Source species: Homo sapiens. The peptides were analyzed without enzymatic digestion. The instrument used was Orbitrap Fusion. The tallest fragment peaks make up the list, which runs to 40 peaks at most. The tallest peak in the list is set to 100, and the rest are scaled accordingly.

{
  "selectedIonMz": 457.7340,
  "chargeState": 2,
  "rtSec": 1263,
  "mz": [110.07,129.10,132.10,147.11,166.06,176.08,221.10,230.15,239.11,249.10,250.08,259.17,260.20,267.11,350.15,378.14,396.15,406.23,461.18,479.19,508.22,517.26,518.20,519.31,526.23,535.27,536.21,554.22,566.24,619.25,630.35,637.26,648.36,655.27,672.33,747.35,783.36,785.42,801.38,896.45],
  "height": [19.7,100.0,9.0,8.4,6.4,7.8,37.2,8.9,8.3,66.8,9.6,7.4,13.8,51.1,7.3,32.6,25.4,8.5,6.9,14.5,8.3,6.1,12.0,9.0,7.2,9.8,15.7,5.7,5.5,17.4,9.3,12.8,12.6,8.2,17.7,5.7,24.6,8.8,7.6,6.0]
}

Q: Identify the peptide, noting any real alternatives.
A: EHETGTKI
Est. probability: 0.99

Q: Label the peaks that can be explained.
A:
132.10: y1
260.20: y2
519.31: y5
648.36: y6
785.42: y7
267.11: b2
396.15: b3
554.22: b5
655.27: b6
783.36: b7
630.35: y6-18
378.14: b3-18
479.19: b4-18
536.21: b5-18
637.26: b6-18
239.11: a2
526.23: a5
230.15: internal TK
110.07: imm(H)

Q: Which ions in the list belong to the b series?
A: b2, b3, b5, b6 and b7.